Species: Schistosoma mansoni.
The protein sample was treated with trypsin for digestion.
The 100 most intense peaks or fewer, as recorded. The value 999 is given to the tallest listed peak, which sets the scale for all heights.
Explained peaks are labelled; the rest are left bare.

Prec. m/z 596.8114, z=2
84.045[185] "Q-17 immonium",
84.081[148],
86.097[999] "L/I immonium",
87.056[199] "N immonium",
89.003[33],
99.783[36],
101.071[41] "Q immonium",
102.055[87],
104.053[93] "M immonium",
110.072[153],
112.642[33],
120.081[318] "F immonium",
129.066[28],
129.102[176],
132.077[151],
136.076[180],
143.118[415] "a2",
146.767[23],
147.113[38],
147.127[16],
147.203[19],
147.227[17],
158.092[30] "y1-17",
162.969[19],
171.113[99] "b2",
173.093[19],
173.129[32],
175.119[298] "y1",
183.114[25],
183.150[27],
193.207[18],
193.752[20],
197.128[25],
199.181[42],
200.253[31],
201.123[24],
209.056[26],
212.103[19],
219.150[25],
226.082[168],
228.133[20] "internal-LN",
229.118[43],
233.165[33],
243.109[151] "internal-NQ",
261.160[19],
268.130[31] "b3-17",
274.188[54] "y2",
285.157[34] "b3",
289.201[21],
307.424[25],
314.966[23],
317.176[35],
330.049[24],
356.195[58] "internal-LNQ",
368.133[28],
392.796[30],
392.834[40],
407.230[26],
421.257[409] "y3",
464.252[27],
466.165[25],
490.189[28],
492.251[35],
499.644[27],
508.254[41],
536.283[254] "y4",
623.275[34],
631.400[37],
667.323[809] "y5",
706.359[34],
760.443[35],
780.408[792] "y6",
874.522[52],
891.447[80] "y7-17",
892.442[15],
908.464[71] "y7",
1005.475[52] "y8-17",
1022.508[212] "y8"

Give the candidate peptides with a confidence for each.
  GLNQLMDFVR (confident)